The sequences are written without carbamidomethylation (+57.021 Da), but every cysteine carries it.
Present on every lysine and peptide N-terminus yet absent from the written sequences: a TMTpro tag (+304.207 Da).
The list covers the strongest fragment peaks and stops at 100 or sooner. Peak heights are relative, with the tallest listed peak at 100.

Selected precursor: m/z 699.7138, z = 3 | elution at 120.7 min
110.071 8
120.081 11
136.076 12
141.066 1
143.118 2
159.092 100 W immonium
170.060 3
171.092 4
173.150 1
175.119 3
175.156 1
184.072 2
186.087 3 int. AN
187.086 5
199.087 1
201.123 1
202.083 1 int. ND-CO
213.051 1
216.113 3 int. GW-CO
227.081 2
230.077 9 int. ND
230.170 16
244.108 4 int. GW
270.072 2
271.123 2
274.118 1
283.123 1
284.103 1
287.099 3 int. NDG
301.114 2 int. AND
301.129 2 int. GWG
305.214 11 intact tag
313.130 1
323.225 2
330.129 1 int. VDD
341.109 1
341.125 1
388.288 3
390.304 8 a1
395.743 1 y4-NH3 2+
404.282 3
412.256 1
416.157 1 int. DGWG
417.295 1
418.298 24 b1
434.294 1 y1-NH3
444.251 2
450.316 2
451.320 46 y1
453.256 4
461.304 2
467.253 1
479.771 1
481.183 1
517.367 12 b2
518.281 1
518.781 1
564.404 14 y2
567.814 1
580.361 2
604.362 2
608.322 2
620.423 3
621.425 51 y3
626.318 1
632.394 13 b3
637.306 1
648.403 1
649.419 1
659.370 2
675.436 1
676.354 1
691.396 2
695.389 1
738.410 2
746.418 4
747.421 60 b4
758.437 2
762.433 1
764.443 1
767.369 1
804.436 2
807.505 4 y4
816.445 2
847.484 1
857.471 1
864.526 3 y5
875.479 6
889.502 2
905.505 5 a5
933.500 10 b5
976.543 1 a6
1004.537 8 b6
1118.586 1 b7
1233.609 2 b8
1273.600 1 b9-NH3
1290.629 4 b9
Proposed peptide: IVDDWANDGWGLK [high, 99%]
Modifications: only the fixed ones
Share of listed intensity explained: 72%
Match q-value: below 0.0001
Species: Homo sapiens
Measured neutral mass: 2096.120 Da
Order not shown by the fragments: none

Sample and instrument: Material from Homo sapiens was analysed. Cardiomyocytes were lysed in SDS, reduced, alkylated, digested with trypsin, labelled with TMTpro, pooled and split into 20 high-pH fractions. FFPE heart tissue was digested label-free. Both were run on nanoLC C18 with Orbitrap Exploris 480 DDA. Proteins were digested with trypsin. The instrument in this experiment was Orbitrap Exploris 480; ions were fragmented by HCD.